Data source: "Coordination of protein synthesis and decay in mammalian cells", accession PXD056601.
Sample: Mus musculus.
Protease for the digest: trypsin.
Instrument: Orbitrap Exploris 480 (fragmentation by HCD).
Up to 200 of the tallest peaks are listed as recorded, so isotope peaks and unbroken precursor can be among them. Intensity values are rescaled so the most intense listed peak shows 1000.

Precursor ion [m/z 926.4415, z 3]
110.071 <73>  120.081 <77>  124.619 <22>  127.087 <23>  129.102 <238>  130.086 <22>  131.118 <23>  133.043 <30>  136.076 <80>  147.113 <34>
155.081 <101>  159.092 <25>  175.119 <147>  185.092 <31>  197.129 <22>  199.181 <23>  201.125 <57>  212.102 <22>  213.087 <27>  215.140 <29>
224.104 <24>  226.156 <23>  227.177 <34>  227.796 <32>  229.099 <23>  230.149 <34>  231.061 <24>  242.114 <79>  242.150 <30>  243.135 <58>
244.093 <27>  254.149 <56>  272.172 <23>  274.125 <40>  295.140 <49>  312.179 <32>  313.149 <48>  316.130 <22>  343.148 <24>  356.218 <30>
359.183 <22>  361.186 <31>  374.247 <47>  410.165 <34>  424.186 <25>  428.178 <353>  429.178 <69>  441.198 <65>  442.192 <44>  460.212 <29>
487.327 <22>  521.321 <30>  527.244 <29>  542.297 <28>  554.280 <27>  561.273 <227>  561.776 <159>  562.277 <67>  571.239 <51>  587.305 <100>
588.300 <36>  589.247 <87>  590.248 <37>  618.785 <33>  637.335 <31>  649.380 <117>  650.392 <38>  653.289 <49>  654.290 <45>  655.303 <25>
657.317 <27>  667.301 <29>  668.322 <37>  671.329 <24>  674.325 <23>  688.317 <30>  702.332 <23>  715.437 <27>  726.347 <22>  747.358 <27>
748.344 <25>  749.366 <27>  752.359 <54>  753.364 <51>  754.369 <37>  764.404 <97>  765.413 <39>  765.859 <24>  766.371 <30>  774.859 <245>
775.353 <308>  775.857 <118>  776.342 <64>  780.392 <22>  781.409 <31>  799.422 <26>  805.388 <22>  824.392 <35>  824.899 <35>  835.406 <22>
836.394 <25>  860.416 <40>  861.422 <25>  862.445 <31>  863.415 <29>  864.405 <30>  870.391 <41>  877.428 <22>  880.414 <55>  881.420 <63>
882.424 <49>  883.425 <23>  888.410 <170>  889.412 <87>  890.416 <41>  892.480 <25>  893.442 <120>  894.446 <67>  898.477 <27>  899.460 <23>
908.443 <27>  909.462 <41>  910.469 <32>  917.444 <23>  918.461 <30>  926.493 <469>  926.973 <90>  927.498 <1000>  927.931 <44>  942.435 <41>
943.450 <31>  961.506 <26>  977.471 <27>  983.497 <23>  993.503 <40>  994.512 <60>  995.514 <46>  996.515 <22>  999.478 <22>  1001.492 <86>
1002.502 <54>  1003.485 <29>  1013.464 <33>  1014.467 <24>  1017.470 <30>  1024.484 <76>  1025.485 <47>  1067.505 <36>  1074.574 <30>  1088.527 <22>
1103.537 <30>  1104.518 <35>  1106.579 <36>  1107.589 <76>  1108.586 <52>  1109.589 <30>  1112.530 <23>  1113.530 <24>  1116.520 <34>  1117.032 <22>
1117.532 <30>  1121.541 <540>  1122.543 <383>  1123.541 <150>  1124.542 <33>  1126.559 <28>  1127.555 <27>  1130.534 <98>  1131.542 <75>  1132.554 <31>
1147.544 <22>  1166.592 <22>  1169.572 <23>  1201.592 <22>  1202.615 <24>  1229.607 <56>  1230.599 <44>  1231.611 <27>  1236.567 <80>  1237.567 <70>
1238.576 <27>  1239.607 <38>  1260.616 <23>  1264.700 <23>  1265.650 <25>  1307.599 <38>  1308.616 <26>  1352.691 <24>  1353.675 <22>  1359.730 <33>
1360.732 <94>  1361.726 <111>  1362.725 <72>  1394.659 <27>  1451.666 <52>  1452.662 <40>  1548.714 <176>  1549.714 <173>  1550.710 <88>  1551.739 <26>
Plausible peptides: {"DDTKEWLIEVPGSADPMEDQFAKR": "99%"}
PTMs: none
Monoisotopic mass: 2776.3014 Da
Precursor error: +0.5 ppm
Bonds covered: 17 of 23
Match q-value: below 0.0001
Source protein: Ribosome biogenesis regulatory protein homolog (Rrs1, Q9CYH6)
Neutral mass: 2776.303 Da
Residues whose order the peaks leave open: T3-E5, W6-L7, G12-S13, A22-K23
Assignments: y1 at 175.119; y3 at 374.247; y4 at 521.321; y5 at 649.380; y6 at 764.404; y7 at 893.442; y8 at 1024.484; y9 at 1121.541; y9++ at 561.273; y10 at 1236.567; y10++ at 618.785; y11 at 1307.599; y13 at 1451.666; y14 at 1548.714; y14++ at 774.859; y15++ at 824.392; b2 at 231.061; b5 at 589.247; b7 at 888.410; b8 at 1001.492; b9 at 1130.534; b10 at 1229.607; b16++ at 877.428; y9-H2O at 1103.537; y9-NH3 at 1104.518; y14-H2O++ at 765.859; y16-NH3++ at 880.414; b4-H2O at 442.192; b5-H2O at 571.239; b7-H2O at 870.391; b8-H2O at 983.497; b9-H2O at 1112.530; a7 at 860.416; int PG-CO at 127.087; int PG at 155.081; int DP-CO at 185.092; int VP at 197.129; int LI-CO at 199.181; int DP at 213.087; int IE-CO at 215.140; int PGS-H2O at 224.104; int LI at 227.177; int PM at 229.099; int TK at 230.149; int PGS at 242.114; int IE at 243.135; int DQ at 244.093; int VPG at 254.149; int PGSA at 313.149; int EW at 316.130; int LIE at 356.218; int PGSAD at 428.178; int EWLI at 542.297; F immonium at 120.081; W immonium at 159.092; int PGSAD 13C at 429.178; y9++ 13C at 561.776; y9++ 13C2 at 562.277; b5 13C at 590.248; y6 13C at 765.413; y14++ 13C at 775.353; y14++ 13C2 at 775.857; y15++ 13C at 824.899; a7 13C at 861.422; b7 13C at 889.412; b7 13C2 at 890.416; y7 13C at 894.446; b8 13C at 1002.502; y8 13C at 1025.485; b9-H2O 13C at 1113.530; y9 13C at 1122.543; y9 13C2 at 1123.541; y9 13C3 at 1124.542; b9 13C at 1131.542; b9 13C2 at 1132.554; y10 13C at 1237.567; y10 13C2 at 1238.576; y13 13C at 1452.662; y14 13C at 1549.714; y14 13C2 at 1550.710